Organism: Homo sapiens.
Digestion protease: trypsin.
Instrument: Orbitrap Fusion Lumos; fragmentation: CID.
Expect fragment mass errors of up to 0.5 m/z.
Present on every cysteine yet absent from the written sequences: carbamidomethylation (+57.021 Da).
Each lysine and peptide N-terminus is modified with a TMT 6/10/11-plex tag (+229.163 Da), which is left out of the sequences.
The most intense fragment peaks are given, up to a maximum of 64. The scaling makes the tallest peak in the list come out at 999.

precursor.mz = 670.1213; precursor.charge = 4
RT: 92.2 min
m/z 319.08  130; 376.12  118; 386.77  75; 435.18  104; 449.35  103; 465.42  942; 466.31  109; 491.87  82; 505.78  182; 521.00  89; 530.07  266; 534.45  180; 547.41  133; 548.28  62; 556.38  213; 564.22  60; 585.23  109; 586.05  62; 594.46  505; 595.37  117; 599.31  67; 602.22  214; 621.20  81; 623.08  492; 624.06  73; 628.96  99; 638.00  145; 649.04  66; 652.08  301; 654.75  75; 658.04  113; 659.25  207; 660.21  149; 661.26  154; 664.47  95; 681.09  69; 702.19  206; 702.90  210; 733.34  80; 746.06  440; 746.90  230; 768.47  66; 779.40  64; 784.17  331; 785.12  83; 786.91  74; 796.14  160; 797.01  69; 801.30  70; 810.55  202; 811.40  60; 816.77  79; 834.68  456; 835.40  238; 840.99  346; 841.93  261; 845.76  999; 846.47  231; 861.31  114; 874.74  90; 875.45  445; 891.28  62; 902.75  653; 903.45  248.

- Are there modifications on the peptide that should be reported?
  No, there is none to report.

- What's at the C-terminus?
  Lysine, K.

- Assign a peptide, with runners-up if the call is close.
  {"RGFCFITYTDEEPVKK": "99%"}

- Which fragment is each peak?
  376.12: y1+ or b4++, 449.35: b5++, 465.42: y4++, 505.78: b6++, 530.07: y5++, 556.38: b7++, 594.46: y11+++ or y6++, 628.96: b8-H2O++, 638.00: b8++, 652.08: y7++, 702.90: y8++, 746.06: b10++ or y14+++, 784.17: y9++, 810.55: b11++, 834.68: y10++, 891.28: y11++

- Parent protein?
  Heterogeneous nuclear ribonucleoprotein D-like (HNRNPDL, O14979), residues 274 to 289.

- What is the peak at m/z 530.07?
  m/z 530.07 is assigned as y5++, that is, the last 5 residues (EPVKK), charge 2+.

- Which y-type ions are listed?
  y4, y5, y7, y8, y9, y10 and y11.